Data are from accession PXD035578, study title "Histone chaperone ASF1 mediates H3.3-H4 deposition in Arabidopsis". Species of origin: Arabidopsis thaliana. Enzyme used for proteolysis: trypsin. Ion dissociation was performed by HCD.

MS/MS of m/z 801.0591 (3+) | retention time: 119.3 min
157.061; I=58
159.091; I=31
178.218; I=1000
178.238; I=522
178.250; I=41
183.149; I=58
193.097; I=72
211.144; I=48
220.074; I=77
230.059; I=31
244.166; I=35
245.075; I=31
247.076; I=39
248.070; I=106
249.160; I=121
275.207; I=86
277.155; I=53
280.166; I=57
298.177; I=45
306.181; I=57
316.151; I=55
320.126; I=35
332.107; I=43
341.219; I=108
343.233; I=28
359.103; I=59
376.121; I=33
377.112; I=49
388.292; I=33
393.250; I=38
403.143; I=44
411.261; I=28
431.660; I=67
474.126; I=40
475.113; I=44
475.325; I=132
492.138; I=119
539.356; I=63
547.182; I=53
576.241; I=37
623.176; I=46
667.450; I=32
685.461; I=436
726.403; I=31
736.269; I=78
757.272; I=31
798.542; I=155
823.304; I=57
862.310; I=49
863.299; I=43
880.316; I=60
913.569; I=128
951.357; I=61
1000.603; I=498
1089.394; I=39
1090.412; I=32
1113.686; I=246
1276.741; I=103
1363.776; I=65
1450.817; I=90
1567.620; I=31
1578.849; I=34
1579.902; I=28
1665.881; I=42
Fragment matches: 275.207: y2; 388.292: y3; 475.325: y4; 685.461: y6; 343.233: y6++; 798.542: y7; 913.569: y8; 1000.603: y9; 1113.686: y10; 1276.741: y11; 1363.776: y12; 1450.817: y13; 1578.849: y15; 1665.881: y16; 248.070: b2; 377.112: b3; 492.138: b4; 623.176: b5; 736.269: b6; 823.304: b7; 880.316: b8; 951.357: b9; 667.450: y6-H2O; 230.059: b2-H2O; 359.103: b3-H2O; 474.126: b4-H2O; 862.310: b8-H2O; 220.074: a2; 183.149: int LP-CO; 211.144: int LP; 245.075: int ED; 247.076: int DM; 249.160: int YI-CO; 277.155: int YI; 280.166: int PIS-H2O; 298.177: int PIS; 316.151: int ISD; 332.107: int SED; 411.261: int LPIS; 539.356: int PISLK
Top candidate: C[+57.0215]SEDMLSGASSYISDLPISLKK, 99%
Mods: carbamidomethylation on C1
Molecular formula: C102H169N25O37S2
Monoisotopic mass: 2400.1553 Da
Precursor error: +0.1 ppm
Explained intensity: 59%
Bonds covered: 18 of 21
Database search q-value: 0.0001
Measured neutral mass: 2400.155 Da
Order taken from the database: C1-S2, P17-I18